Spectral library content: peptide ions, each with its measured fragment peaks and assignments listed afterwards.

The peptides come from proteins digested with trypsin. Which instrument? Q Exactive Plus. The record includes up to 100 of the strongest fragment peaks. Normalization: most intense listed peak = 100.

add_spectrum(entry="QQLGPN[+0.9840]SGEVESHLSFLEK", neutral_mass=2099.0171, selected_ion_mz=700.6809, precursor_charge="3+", mz_values=[146.092,147.112,155.081,159.092,175.070,175.119,193.096,199.070,211.119,212.102,213.086,217.081,221.092,224.102,225.099,239.113,240.097,240.134,240.170,251.149,257.124,258.144,268.165,273.135,276.156,297.191,314.152,325.186,327.131,332.162,334.175,352.197,353.180,370.207,389.237,403.231,409.218,448.682,484.212,488.246,506.759,517.272,536.310,554.265,563.302,572.256,588.308,621.298,623.339,640.398,641.406,642.396,673.344,687.846,714.292,731.363,736.420,753.491,754.485,759.388,767.323,784.338,788.873,807.423,837.407,838.452,873.487,894.397,912.392,913.384,925.481,960.511,1012.516,1014.506,1071.551,1089.546,1125.603,1129.457,1186.483,1188.626,1345.683,1346.691,1374.695,1576.745,1577.783], intensity_values=[21,28,51,12,7,42,8,7,7,36,28,8,7,9,12,44,57,9,6,11,31,26,9,12,29,14,7,34,7,9,9,8,23,7,9,8,9,7,8,9,6,25,7,7,7,47,100,7,28,32,35,8,25,7,9,10,27,10,24,7,8,55,13,8,12,49,10,33,12,30,35,29,84,8,9,39,35,30,13,24,29,35,13,28,8], ion=["","y1","","","","","","","","","","","","","","b2-H2O","b2-NH3","","","","b2","y2-H2O","internal LGP","","y2","","","","","","","b3-H2O","b3-NH3","b3","y3","","b4-H2O","","","","","","y4","","","","","b6-H2O","y5","","","","","y12++","","y13++","y6","","","","","","y14++","","y15++","","y7","b9-H2O","b9","","","y8","","","y9-H2O","y9","","","","y10","","","y12","y14",""])
Confidence: 99%

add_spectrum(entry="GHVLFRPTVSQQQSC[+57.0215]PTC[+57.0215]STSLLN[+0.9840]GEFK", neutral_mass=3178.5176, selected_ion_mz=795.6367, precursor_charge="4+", mz_values=[248.070,250.118,268.130,294.153,294.182,302.099,326.144,337.148,341.127,359.139,407.240,423.223,480.244,504.285,538.805,547.802,554.311,595.270,611.834,675.868,676.372,681.871,682.361,688.353,689.364,708.358,710.405,739.894,774.401,783.406,821.440,854.922,863.925,908.474,952.482,1007.579,1009.526,1032.555,1094.603,1096.551,1222.666,1256.581,1350.712,1357.612,1454.682,2566.069], intensity_values=[5,5,6,58,24,7,4,5,17,8,17,5,45,5,5,6,5,100,6,7,8,5,8,5,7,56,18,8,6,6,20,7,6,41,6,21,26,7,7,35,28,24,7,6,25,6], ion=["internal SC[+57.0215]","","","b3","y2","internal N[+0.9840]GE","","","internal C[+57.0215]PT-H2O","internal C[+57.0215]PT","b4","y3","y4","b9++","b10-H2O++","b10++","b5","y5","b11++","b12++","b12++ isotope","","","","","y6","b6","b13++","b14-H2O++","b14++","y7","b15-NH3++","","y8","","b9","y9","","b10","y10","b11","y11","b12","y12","y13",""])
Confidence: 99%